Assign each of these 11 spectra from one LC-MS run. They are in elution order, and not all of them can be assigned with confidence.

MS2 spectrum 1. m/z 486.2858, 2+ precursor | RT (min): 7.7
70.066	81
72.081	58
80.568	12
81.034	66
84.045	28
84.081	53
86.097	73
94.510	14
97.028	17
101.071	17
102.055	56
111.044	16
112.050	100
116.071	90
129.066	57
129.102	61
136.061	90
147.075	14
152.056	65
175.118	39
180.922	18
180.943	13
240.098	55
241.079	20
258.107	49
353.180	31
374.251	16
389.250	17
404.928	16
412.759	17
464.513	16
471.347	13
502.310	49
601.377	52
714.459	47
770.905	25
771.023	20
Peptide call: EQLVQKAR, probability 99%
Peak assignments: y1 = 175.118; y3 = 374.251; y4 = 502.310; y5 = 601.377; y6 = 714.459; b2 = 258.107; b2-H2O = 240.098; b2-NH3 = 241.079; b3-H2O = 353.180; a1 = 102.055; Imm-V = 72.081; Imm-E-H2O = 84.045; Imm-K-NH3 = 84.081; Imm-L/I = 86.097; Imm-Q = 101.071

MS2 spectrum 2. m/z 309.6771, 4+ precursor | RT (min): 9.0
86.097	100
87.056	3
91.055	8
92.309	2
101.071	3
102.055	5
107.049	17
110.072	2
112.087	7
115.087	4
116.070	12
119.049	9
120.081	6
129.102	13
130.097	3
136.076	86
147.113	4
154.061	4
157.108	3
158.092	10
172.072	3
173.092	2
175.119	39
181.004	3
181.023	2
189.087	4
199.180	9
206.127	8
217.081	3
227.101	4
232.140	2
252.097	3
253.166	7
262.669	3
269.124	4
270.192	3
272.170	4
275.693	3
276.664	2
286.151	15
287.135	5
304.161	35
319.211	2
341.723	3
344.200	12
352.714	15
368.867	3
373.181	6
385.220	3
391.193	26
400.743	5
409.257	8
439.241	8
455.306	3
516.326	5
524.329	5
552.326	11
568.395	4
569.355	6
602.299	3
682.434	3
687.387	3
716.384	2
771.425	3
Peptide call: LLRKGNYSER, probability 98%
Peak assignments: y1 = 175.119; y2 = 304.161; y3 = 391.193; b5 = 568.395; b6 = 682.434; b6++ = 341.723; y1-H2O = 157.108; y1-NH3 = 158.092; y2-H2O = 286.151; y2-NH3 = 287.135; y3-H2O = 373.181; b5-H2O++ = 275.693; a2 = 199.180; GN internal = 172.072; SE-CO internal = 189.087; SE internal = 217.081; LR internal = 270.192; LRKG internal = 455.306; Imm-L/I = 86.097; Imm-N = 87.056; Imm-E = 102.055; Imm-R-NH3 = 112.087; Imm-Y = 136.076

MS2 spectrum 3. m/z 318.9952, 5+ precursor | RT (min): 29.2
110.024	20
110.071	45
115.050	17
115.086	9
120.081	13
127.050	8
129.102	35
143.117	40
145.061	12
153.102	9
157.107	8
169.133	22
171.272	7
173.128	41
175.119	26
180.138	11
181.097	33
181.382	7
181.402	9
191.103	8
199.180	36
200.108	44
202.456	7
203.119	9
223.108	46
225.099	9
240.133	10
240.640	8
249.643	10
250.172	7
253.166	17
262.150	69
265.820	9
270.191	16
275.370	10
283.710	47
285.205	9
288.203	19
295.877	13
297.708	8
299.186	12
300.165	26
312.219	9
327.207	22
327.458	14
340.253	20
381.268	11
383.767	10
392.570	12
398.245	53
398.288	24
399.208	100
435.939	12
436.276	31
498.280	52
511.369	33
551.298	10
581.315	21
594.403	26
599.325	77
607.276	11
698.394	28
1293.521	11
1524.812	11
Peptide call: DGLIIRKPVTVHSR, probability 99%
Peak assignments: y1 = 175.119; y2 = 262.150; y3 = 399.208; y3++ = 200.108; y4 = 498.280; y4++ = 249.643; y5 = 599.325; y5++ = 300.165; y6 = 698.394; y7+++ = 265.820; y11+++ = 435.939; y1-H2O = 157.107; y3-H2O++ = 191.103; y4-H2O++ = 240.640; y5-H2O = 581.315; a2 = 145.061; HS internal = 225.099; IR internal = 270.191; RK internal = 285.205; IRK internal = 398.288; IIRK internal = 511.369; Imm-H = 110.071

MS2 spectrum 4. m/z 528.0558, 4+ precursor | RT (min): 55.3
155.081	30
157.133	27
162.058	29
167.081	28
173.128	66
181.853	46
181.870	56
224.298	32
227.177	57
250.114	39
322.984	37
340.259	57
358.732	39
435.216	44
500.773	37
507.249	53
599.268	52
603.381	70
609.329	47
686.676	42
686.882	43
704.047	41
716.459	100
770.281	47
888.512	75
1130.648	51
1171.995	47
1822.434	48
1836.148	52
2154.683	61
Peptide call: LKGPQITGPSLEGDLGLKGTK, probability 90%
Peak assignments: y6 = 603.381; y7 = 716.459; y7++ = 358.732; y9 = 888.512; y11 = 1130.648; y12++ = 609.329; y10-NH3++ = 500.773

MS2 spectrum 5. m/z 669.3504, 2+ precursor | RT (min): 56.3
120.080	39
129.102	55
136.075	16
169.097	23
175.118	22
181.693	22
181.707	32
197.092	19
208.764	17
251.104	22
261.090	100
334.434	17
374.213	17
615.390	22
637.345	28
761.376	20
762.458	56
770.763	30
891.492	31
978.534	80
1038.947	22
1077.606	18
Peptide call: (ac)-AM(ox)VSEFLKQAR, probability 99%
Peak assignments: y1 = 175.118; y3 = 374.213; y5 = 615.390; y6 = 762.458; y7 = 891.492; y8 = 978.534; y9 = 1077.606; b2 = 261.090; b2-CH4SO = 197.092; precursor-CH4SO++ = 637.345; Imm-F = 120.080

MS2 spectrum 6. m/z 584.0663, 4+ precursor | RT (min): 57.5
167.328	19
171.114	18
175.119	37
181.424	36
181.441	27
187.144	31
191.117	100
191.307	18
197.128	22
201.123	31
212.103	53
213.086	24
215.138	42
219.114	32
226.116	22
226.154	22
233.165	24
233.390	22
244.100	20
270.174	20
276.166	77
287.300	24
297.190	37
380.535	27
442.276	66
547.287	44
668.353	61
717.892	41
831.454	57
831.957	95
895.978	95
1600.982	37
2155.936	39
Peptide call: AFGPGLEGGLVNKANRFTVETR, probability 90%
Peak assignments: y1 = 175.119; y2 = 276.166; y9++ = 547.287; y11++ = 668.353; y12++ = 717.892; y15++ = 831.454; y16++ = 895.978; b2 = 219.114; a2 = 191.117; GL internal = 171.114; TV internal = 201.123; GPG internal = 212.103; y15++ isotope = 831.957

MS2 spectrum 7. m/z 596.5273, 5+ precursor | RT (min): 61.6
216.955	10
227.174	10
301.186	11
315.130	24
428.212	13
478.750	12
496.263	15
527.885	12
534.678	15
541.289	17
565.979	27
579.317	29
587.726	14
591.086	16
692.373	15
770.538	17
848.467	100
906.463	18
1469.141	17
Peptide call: LLDAQLSTGGIVDPSKSHRVPLDVAYAR, probability 60%; other, probability 40%
Peak assignments: y5 = 579.317; y12++ = 692.373; y15++ = 848.467; y15+++ = 565.979; b2 = 227.174; b5 = 541.289; DAQ internal = 315.130; LDAQ internal = 428.212

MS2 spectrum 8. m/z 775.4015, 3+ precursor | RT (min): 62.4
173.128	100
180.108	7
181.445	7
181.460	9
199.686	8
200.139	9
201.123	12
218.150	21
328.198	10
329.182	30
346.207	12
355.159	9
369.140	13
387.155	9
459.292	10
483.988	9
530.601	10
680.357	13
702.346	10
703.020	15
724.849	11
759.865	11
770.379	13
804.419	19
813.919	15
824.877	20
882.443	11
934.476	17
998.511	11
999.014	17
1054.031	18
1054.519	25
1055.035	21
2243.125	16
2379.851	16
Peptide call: SIQEELQHLRQSSEAEIQAK, probability 90%
Peak assignments: y2 = 218.150; y3 = 346.207; y4 = 459.292; y12++ = 680.357; y17++ = 998.511; b2 = 201.123; b3 = 329.182; b18++ = 1054.031; y2-H2O = 200.139; y3-H2O = 328.198; y14-NH3++ = 804.419; a2 = 173.128; y17++ isotope = 999.014

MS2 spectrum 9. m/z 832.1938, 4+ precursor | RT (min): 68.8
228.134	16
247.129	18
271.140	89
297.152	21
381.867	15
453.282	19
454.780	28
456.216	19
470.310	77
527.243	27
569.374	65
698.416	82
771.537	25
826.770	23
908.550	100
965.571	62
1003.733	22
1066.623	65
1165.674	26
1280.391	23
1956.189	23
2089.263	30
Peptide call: GVNIGGAGSYIYEKPQTEAPQVTGPIEVPVVR, probability 90%
Peak assignments: y4 = 470.310; y5 = 569.374; y6 = 698.416; y8 = 908.550; y8++ = 454.780; y9 = 965.571; y10 = 1066.623; y11 = 1165.674; b3 = 271.140; y4-NH3 = 453.282; NI internal = 228.134; APQ internal = 297.152; PQTEA internal = 527.243

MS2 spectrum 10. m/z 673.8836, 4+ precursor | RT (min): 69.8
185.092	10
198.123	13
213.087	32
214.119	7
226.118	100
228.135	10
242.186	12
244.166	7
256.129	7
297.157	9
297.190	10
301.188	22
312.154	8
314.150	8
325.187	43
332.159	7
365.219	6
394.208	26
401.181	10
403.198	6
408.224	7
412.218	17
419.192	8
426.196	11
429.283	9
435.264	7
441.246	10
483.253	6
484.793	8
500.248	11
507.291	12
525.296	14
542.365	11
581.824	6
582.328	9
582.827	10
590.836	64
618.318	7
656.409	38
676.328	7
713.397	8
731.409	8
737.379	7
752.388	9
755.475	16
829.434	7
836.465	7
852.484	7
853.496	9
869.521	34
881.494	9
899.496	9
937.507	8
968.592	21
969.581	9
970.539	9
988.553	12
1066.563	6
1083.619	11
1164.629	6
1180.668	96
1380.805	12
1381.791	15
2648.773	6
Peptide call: IKAPSFSVSAPQVSIPDVNVNLKGPK, probability 99%
Peak assignments: y2 = 244.166; y3 = 301.188; y4 = 429.283; y5 = 542.365; y6 = 656.409; y7 = 755.475; y8 = 869.521; y8++ = 435.264; y9 = 968.592; y9++ = 484.793; y10 = 1083.619; y11 = 1180.668; y11++ = 590.836; b2 = 242.186; b7 = 731.409; b10 = 988.553; y8-NH3 = 852.484; y11-H2O++ = 581.824; y11-NH3++ = 582.328; b7-H2O = 713.397; b9-H2O = 899.496; b10-H2O = 970.539; PS internal = 185.092; PQ-CO internal = 198.123; PD internal = 213.087; VN internal = 214.119; PQ internal = 226.118; QV internal = 228.135; APS internal = 256.129; APQ internal = 297.157; KAP internal = 297.190; PDV internal = 312.154; PSF-H2O internal = 314.150; PQV internal = 325.187; PSF internal = 332.159; APSF internal = 403.198; PQVS internal = 412.218; PSFS internal = 419.192; PDVN internal = 426.196; NVNL internal = 441.246; y11-NH3++ isotope = 582.827

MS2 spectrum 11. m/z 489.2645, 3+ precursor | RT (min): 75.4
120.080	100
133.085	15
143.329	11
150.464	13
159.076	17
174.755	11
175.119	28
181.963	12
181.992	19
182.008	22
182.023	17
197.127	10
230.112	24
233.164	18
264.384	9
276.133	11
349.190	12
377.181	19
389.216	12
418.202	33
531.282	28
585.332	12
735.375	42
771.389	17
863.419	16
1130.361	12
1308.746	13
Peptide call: TGAFLLQGFIQDR, probability 99%
Peak assignments: y1 = 175.119; y3 = 418.202; y4 = 531.282; y6 = 735.375; b2 = 159.076; b3 = 230.112; b4 = 377.181; b6-H2O = 585.332; GAF internal = 276.133; FIQ internal = 389.216; Imm-F = 120.080

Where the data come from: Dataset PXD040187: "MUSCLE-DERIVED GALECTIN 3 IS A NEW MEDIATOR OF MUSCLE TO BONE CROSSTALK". Sample: Mus musculus. The study asks whether galectin-3 released by differentiating or mechanically strained muscle cells acts as a myokine that impairs osteoblast differentiation. Proteomics covered secretomes of differentiating C2C12 myoblasts and lysates of MC-3T3 osteoblast progenitors differentiated for 0 or 3 days with or without recombinant galectin-3. Cell proteins acetone-precipitated, dissolved in urea, trypsin-digested, reduced with DTT, alkylated with IAA, C18 cleanup; C18 Hypersil Gold 90 min gradient; Q Exactive DDA top7, CID with ion-trap fragment spectra; spectral counting. Proteins were proteolysed with trypsin. The experiment used Q Exactive as its mass spectrometer.